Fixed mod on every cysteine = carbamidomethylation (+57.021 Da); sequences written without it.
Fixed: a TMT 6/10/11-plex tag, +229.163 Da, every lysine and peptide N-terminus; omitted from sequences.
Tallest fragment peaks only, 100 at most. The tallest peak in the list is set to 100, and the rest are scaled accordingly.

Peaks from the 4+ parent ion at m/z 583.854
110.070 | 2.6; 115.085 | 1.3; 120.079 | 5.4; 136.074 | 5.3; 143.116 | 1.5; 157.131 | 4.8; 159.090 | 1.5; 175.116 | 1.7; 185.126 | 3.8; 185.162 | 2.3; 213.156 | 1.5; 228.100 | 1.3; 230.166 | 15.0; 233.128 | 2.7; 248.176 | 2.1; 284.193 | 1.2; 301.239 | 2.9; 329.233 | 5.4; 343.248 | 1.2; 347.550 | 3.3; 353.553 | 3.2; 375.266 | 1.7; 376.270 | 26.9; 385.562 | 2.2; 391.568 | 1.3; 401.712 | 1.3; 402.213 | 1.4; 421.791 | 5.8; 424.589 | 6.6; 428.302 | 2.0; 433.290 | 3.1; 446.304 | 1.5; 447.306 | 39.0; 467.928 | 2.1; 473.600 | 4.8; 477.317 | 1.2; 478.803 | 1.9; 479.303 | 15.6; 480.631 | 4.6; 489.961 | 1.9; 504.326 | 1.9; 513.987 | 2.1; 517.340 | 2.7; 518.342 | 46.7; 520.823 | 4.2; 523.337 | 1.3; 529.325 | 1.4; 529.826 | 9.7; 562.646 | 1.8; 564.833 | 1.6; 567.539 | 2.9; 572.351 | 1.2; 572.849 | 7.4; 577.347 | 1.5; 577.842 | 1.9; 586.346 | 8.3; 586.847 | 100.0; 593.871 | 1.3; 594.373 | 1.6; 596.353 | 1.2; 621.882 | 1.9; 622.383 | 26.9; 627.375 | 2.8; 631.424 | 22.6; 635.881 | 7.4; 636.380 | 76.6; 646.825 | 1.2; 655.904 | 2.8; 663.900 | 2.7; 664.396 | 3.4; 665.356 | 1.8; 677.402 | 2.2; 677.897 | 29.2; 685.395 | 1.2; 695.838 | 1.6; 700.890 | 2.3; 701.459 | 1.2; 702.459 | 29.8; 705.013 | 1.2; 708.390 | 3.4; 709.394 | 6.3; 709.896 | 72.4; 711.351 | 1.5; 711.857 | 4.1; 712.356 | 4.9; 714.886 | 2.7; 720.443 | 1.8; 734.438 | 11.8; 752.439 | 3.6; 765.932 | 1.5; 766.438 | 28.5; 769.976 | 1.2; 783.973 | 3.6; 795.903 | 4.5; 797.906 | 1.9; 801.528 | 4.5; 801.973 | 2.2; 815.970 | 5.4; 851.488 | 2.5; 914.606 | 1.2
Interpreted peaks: {"376.27": "y1", "447.31": "y2", "518.34": "y3", "631.42": "y4", "702.46": "y5", "801.53": "y6", "914.61": "y7", "329.23": "b1", "428.30": "b2", "421.79": "b4++", "479.30": "b5++", "529.83": "b6++", "586.85": "b7++", "636.38": "b8++", "709.90": "b9++", "766.44": "b10++", "815.97": "b11++", "851.49": "b12++", "572.35": "y9-NH3++", "520.82": "b6-H2O++", "577.84": "b7-H2O++", "627.38": "b8-H2O++", "700.89": "b9-H2O++", "301.24": "a1", "157.13": "int AL-CO", "185.13": "int AL", "185.16": "int LV-CO", "213.16": "int LV", "284.19": "int LVA", "230.17": "intact tag"}
Peptide matches:
* VVGKDTNVM[+15.9949]LVALAAK (firm)
Modified residues: oxidation on M9
Molecular formula: C96[13C]12H189N22[15N]3O28S
Theoretical neutral mass: 2331.4168 Da
Cleavages seen: 14 of 15
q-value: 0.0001
Source protein: Cytoskeleton-associated protein 5 (Ckap5, A2AGT5)
Position in protein: 327-342
Species: Mus musculus
Neutral mass: 2331.387 Da
Stretches of unproven order: G3-K4

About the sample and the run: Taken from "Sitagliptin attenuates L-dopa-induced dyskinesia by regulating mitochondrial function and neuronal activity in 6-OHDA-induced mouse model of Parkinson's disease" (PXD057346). Taxon: Mus musculus. The digesting enzyme was trypsin. Spectra from Orbitrap Exploris 240, fragmentation method HCD.